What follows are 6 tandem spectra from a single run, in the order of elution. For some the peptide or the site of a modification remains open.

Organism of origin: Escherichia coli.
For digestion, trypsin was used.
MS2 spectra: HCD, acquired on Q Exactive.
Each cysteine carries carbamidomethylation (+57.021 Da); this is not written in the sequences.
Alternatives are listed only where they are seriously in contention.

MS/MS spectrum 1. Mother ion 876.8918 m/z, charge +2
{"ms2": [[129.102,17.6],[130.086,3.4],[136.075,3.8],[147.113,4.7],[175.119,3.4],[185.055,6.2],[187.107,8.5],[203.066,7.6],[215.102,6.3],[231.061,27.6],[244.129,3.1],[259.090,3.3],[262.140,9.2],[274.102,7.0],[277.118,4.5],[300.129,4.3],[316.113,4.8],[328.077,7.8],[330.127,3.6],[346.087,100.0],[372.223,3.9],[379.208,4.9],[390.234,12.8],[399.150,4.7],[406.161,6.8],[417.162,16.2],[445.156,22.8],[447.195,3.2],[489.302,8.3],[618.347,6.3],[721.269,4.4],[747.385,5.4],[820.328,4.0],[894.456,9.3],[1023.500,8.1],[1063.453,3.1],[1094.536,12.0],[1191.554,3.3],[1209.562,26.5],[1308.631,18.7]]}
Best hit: DDDVVDAEFEEVKDK, firm, 99%
Modified residues: none | Taxon: Escherichia coli
Assignments: b3 at 346.087; b2 at 231.061; y10 at 1209.562; b4 at 445.156; y11 at 1308.631; y1-H2O at 129.102; a4 at 417.162; y3 at 390.234; y9 at 1094.536; y7 at 894.456; y2 at 262.140; internal DV-CO at 187.107; y4 at 489.302; y8 at 1023.500; b3-H2O at 328.077; a2 at 203.066; internal EFE at 406.161; internal DV at 215.102; y5 at 618.347; y6 at 747.385; internal DAE at 316.113; y1 at 147.113; internal EF at 277.118; y3-H2O at 372.223; internal DDV at 330.127; y1-NH3 at 130.086; y10-H2O at 1191.554; y2-H2O at 244.129

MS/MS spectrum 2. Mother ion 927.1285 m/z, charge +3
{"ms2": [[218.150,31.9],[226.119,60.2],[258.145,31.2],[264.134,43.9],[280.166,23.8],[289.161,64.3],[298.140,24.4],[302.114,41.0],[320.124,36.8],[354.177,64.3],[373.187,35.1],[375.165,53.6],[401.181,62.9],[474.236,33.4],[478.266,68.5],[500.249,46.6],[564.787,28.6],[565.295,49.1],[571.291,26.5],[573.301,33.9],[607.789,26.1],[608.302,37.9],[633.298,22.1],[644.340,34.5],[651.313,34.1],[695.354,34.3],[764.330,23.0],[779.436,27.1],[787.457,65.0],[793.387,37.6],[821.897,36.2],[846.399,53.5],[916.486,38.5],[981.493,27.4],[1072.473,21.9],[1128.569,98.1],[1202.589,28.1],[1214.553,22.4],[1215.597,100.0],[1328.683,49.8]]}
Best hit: (ac)-M(ox)YQVVASDLDGTLLSPDHTLSPYAK, good, 90%
Modified residues: acetylation on the N-terminus and oxidation on M1 | Taxon: Escherichia coli
Assignments: y11 at 1215.597; y10 at 1128.569; y4 at 478.266; y12 at 1328.683; y5 at 565.295; y8 at 916.486; y11 2+ at 608.302; internal PDHTLS at 651.313; y2 at 218.150; internal VAS at 258.145; y10 2+ at 564.787; y7 at 779.436

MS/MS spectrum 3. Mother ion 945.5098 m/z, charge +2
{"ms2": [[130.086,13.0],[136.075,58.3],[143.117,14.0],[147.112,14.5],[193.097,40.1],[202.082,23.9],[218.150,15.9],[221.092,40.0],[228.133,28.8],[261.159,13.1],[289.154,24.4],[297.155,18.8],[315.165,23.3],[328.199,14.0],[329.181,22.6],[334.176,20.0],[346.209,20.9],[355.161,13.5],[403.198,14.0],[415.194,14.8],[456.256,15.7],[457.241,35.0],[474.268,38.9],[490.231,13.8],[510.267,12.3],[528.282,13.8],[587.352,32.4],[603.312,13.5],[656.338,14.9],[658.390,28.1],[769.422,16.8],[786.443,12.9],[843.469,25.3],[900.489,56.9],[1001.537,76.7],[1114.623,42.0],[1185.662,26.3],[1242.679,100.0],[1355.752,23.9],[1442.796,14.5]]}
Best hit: GYINSLGALTGGQALQQAK, firm, 99%
Modified residues: none | Taxon: Escherichia coli
Assignments: y13 at 1242.679; y10 at 1001.537; imm Y at 136.075; y9 at 900.489; y11 at 1114.623; a2 at 193.097; b2 at 221.092; y4 at 474.268; y4-NH3 at 457.241; y5 at 587.352; internal IN at 228.133; y6 at 658.390; y12 at 1185.662; y8 at 843.469; internal NS at 202.082; y14 at 1355.752; internal INS at 315.165; y3-NH3 at 329.181; y3 at 346.209; b3 at 334.176; internal INS-H2O at 297.155; y7-NH3 at 769.422; y2 at 218.150; y4-H2O at 456.256; y1 at 147.112; y15 at 1442.796; y3-H2O at 328.199; y1-NH3 at 130.086; y7 at 786.443

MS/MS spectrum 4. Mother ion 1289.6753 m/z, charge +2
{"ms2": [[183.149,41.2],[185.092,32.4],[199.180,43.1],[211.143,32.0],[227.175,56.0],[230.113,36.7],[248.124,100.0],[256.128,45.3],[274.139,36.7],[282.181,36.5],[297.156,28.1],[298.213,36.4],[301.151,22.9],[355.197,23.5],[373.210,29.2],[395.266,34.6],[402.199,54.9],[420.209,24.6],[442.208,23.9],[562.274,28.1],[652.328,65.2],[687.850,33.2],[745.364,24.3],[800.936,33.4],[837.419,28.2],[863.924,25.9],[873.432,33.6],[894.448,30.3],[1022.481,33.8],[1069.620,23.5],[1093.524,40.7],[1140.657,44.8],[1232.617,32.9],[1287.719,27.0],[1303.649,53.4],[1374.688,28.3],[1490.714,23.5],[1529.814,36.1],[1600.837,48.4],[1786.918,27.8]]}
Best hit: LIAPLPAQHQAFNQAWTTAVTATQ, good, 90%
Modified residues: none | Taxon: Escherichia coli
Assignments: y2 at 248.124; b2 at 227.175; y4-H2O at 402.199; b15 at 1600.837; internal TTA-H2O at 256.128; b11 at 1140.657; a2 at 199.180; internal PL-CO at 183.149; y2-H2O at 230.113; internal TTA at 274.139; internal IAP at 282.181; b3 at 298.213; b14 at 1529.814; b4 at 395.266; b15 2+ at 800.936; internal PL at 211.143; internal TTAV at 373.210; internal PAQ at 297.156; internal PAQHQ at 562.274; b16 at 1786.918; b12 at 1287.719; y4 at 420.209; b10 at 1069.620; y3-H2O at 301.151

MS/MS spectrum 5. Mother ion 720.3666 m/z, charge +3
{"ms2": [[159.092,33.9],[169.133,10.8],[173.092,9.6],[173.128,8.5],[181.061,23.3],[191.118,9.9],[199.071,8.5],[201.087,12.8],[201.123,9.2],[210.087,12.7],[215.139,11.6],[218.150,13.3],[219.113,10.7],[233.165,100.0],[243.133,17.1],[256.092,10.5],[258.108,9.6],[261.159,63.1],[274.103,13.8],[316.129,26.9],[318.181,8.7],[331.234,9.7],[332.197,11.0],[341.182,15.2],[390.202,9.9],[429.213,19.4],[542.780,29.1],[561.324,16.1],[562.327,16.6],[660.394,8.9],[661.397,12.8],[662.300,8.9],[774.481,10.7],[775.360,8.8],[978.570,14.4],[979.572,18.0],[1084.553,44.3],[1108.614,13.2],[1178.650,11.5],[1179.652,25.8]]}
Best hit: ESGIWELFIPGAHNGQLYK, tentative, 60%
Assignments: y10 at 1084.553; imm W at 159.092; y10 2+ at 542.780; b3 at 274.103; b3-H2O at 256.092; b2-H2O at 199.071
Probably co-isolated: LFAEGFLVTEIAK/2 at m/z 719.40, with y2 at 218.150; b2 at 261.159; y3 at 331.234; b3 at 332.197; y5 at 561.324; y6 at 660.394

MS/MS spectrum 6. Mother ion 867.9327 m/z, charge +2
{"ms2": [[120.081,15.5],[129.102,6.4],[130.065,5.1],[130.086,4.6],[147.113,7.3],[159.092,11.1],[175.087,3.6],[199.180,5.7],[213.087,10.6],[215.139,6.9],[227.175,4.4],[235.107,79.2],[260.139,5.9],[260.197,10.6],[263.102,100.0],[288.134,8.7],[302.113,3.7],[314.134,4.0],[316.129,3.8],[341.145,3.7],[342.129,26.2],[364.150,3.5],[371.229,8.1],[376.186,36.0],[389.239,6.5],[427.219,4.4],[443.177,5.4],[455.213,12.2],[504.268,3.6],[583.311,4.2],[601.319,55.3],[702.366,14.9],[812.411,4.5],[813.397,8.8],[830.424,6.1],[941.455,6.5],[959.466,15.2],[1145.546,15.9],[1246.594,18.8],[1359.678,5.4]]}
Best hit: DFLLTWEQTPDELK, firm, 99%
Modified residues: none
Assignments: b2 at 263.102; a2 at 235.107; y5 at 601.319; b3 at 376.186; internal PDE at 342.129; y10 at 1246.594; y9 at 1145.546; imm F at 120.081; y8 at 959.466; y6 at 702.366; internal PDEL at 455.213; imm W at 159.092; internal PD at 213.087; y2 at 260.197; y7-NH3 at 813.397; internal TW at 288.134; y3-H2O at 371.229; y1 at 147.113; internal LT at 215.139; y3 at 389.239; y8-H2O at 941.455; y1-H2O at 129.102; y7 at 830.424; internal TW-CO at 260.139; internal LL-CO at 199.180; internal TPDE at 443.177; y11 at 1359.678; y1-NH3 at 130.086; y7-H2O at 812.411; internal LL at 227.175; y5-H2O at 583.311; internal TPD at 314.134; internal WE at 316.129; y4 at 504.268